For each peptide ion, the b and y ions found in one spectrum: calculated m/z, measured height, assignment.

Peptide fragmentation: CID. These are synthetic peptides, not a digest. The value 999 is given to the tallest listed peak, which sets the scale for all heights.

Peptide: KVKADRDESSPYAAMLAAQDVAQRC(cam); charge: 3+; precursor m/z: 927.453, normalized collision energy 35
267.626:2 "y4^2+"
317.160:2 "y5^2+"
335.150:92 "y2"
356.266:17 "b3"
407.233:7 "b7^2+"
427.303:7 "b4"
438.703:3 "y7^2+"
463.208:172 "y3"
471.754:8 "b8^2+"
474.222:5 "y8^2+"
515.270:5 "b9^2+"
534.245:328 "y4"
542.330:27 "b5"
558.786:13 "b10^2+"
566.282:12 "y10^2+"
607.312:10 "b11^2+"
631.803:14 "y11^2+"
633.314:205 "y5"
667.321:9 "y12^2+"
688.844:53 "b12^2+"
698.431:24 "b6"
702.840:18 "y13^2+"
724.362:119 "b13^2+"
748.341:314 "y6"
759.881:227 "b14^2+"
784.371:6 "y14^2+"
813.458:51 "b7"
825.401:672 "b15^2+"
832.898:22 "y15^2+"
876.399:373 "y7"
876.414:373 "y16^2+"
881.943:703 "b16^2+"
917.462:243 "b17^2+"
919.930:10 "y17^2+"
942.500:17 "b8"
947.436:598 "y8"
952.980:505 "b18^2+"
984.451:27 "y18^2+"
1017.010:616 "b19^2+"
1018.473:669 "y9"
1029.532:15 "b9"
1041.965:4 "y19^2+"
1074.523:455 "b20^2+"
1116.564:45 "b10"
1124.057:999 "b21^2+"
1131.557:240 "y10"
1159.576:863 "b22^2+"
1177.529:17 "y21^2+"
1213.047:48 "y22^2+"
1213.617:48 "b11"
1223.605:827 "b23^2+"
1262.598:107 "y11"
1277.095:62 "y23^2+"
1301.656:342 "b24^2+"
1326.629:41 "y24^2+"
1333.635:72 "y12"
1376.680:18 "b12"
1404.672:20 "y13"
1447.718:25 "b13"
1518.755:23 "b14"
1567.736:2 "y14"
1649.795:14 "b15"
1664.788:8 "y15"
1751.820:2 "y16"
1762.879:7 "b16"
1833.916:3 "b17"
1838.852:2 "y17"
1904.953:3 "b18"
1967.895:2 "y18"

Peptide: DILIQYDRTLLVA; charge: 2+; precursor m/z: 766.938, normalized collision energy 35
229.118:5 "b2"
302.207:24 "y3"
342.202:24 "b3"
394.237:1 "y7^2+"
415.292:5 "y4"
455.286:16 "b4"
509.272:4 "b8^2+"
516.339:6 "y5"
559.796:30 "b9^2+"
583.345:9 "b5"
596.340:10 "y10^2+"
616.338:185 "b10^2+"
672.440:44 "y6"
672.880:868 "b11^2+"
722.414:999 "b12^2+"
746.408:19 "b6"
787.467:12 "y7"
861.435:11 "b7"
950.531:22 "y8"
1017.536:15 "b8"
1078.589:27 "y9"
1118.584:27 "b9"
1191.673:7 "y10"
1231.668:138 "b10"
1304.757:2 "y11"
1344.752:116 "b11"
1417.841:1 "y12"
1443.821:1 "b12"

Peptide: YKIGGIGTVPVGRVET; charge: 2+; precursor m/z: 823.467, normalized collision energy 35
249.108:2 "y2"
292.166:82 "b2"
348.177:2 "y3"
405.250:100 "b3"
445.261:4 "b9^2+"
462.271:23 "b4"
479.272:10 "y9^2+"
493.787:1 "b10^2+"
504.278:23 "y4"
507.783:3 "y10^2+"
519.293:49 "b5"
543.321:3 "b11^2+"
561.299:101 "y5"
564.325:2 "y11^2+"
571.832:1 "b12^2+"
592.835:2 "y12^2+"
621.346:7 "y13^2+"
632.377:254 "b6"
649.883:57 "b13^2+"
660.367:23 "y6"
677.888:21 "y14^2+"
689.398:54 "b7"
699.417:98 "b14^2+"
741.936:85 "y15^2+"
757.420:999 "y7"
763.938:432 "b15^2+"
790.446:73 "b8"
856.489:144 "y8"
889.514:447 "b9"
957.536:103 "y9"
986.567:9 "b10"
1014.558:583 "y10"
1085.635:66 "b11"
1127.642:78 "y11"
1142.657:10 "b12"
1184.663:110 "y12"
1241.685:403 "y13"
1298.758:10 "b13"
1354.769:328 "y14"
1397.826:4 "b14"
1526.869:1 "b15"

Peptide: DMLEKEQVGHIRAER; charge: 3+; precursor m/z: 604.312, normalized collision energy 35
175.119:45 "y1"
188.103:8 "y3^2+"
247.075:129 "b2"
266.154:11 "y4^2+"
304.162:21 "y2"
309.152:6 "b5^2+"
322.696:28 "y5^2+"
360.159:72 "b3"
373.673:26 "b6^2+"
375.199:31 "y3"
391.225:71 "y6^2+"
419.736:116 "y7^2+"
437.702:14 "b7^2+"
469.270:118 "y8^2+"
487.237:34 "b8^2+"
489.201:159 "b4"
515.747:72 "b9^2+"
531.300:87 "y4"
533.299:285 "y9^2+"
584.277:226 "b10^2+"
597.821:554 "y10^2+"
617.296:60 "b5"
640.819:38 "b11^2+"
644.384:28 "y5"
661.868:915 "y11^2+"
718.869:98 "b12^2+"
726.389:999 "y12^2+"
746.339:120 "b6"
781.443:77 "y6"
782.931:650 "y13^2+"
818.909:268 "b14^2+"
838.464:24 "y7"
848.452:10 "y14^2+"
874.398:24 "b7"
937.533:14 "y8"
973.466:29 "b8"
1030.487:8 "b9"
1065.591:6 "y9"
1167.546:8 "b10"